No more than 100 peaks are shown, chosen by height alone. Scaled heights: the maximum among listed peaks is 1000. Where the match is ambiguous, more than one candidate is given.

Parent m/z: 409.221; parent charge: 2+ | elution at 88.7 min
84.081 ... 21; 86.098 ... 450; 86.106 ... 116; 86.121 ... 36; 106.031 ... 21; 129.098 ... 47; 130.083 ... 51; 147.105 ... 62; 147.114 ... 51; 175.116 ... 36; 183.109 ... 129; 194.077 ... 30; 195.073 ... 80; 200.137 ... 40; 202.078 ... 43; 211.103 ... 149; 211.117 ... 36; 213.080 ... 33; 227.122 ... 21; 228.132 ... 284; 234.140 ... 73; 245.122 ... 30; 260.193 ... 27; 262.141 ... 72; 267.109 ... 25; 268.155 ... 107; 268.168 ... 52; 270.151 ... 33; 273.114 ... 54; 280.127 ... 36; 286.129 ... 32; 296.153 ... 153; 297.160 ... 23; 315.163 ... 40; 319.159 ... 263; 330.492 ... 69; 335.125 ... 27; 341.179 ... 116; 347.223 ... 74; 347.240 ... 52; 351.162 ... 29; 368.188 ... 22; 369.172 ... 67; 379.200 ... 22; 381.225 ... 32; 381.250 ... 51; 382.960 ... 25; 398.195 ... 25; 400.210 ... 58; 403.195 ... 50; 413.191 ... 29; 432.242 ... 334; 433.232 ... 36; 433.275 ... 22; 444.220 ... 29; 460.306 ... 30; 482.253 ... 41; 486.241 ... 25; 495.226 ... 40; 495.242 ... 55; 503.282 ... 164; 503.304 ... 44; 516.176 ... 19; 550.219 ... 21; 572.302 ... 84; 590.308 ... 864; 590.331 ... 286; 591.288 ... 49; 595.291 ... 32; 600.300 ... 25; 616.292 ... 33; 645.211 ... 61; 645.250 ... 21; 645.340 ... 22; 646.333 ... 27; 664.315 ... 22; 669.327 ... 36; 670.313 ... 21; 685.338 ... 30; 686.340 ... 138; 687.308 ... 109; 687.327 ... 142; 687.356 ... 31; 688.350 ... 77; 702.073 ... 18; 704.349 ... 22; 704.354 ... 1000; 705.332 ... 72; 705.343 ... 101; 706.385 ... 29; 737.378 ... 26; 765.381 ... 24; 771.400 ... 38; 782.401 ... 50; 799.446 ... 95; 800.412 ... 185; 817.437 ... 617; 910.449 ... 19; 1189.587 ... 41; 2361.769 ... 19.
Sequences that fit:
1. LNSALGDK | 0.99
Modifications: none
Protein: Aminopeptidase HP_1037 (HP_1037, O25681)
Taxon: Helicobacter pylori
Peaks accounted for:
- 84.081: Imm-K-NH3
- 86.098: Imm-L/I
- 130.083: y1-NH3+
- 147.114: y1+
- 200.137: a2+
- 211.103: b2-NH3+
- 228.132: b2+
- 262.141: y2+
- 315.163: b3+
- 319.159: y3+
- 368.188: b4-H2O+
- 369.172: b4-NH3+
- 400.210: p-H2O++
- 432.242: y4+
- 482.253: b5-NH3+
- 503.282: y5+
- 572.302: y6-H2O+
- 590.308: y6+
- 686.340: y7-H2O+
- 687.327: y7-NH3+
- 704.354: y7+
- 817.437: p+

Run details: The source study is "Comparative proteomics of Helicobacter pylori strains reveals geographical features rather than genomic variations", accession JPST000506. Sample details: organism: Helicobacter pylori. The proteins had been digested by trypsin.